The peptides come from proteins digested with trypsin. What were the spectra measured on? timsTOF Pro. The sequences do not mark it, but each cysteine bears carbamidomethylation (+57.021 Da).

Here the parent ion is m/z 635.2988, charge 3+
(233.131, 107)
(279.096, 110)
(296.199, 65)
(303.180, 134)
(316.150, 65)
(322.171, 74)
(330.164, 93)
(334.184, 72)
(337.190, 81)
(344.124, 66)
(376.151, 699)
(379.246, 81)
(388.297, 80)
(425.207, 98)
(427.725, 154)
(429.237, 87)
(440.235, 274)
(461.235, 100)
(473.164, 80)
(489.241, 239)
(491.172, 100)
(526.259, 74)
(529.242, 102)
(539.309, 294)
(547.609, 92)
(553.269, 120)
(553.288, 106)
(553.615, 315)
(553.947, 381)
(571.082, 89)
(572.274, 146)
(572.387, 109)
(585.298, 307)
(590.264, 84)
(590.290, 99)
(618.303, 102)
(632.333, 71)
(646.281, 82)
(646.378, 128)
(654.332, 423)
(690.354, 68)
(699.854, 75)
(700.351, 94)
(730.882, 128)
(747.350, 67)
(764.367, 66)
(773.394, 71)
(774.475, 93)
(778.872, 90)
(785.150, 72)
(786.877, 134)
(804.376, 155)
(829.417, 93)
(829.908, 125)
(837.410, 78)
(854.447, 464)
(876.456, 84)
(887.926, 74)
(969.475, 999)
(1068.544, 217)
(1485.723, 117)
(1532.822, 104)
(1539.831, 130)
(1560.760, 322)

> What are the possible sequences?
{"MDPYDLTVDSLDVHAGR": "99%"}

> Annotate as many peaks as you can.
279.096: int. YD, 303.180: y3, 316.150: int. TVD, 330.164: int. DLT, 344.124: b3, 376.151: int. DPY, 427.725: y8²⁺, 429.237: int. DLTV, 440.235: y4, 526.259: y10-NH3²⁺, 539.309: y5, 585.298: y11²⁺, 654.332: y6, 690.354: y13-H2O²⁺, 829.417: y15²⁺, 837.410: y8-NH3, 854.447: y8, 969.475: y9, 1068.544: y10, 1560.760: y14

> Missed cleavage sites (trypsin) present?
No site was missed.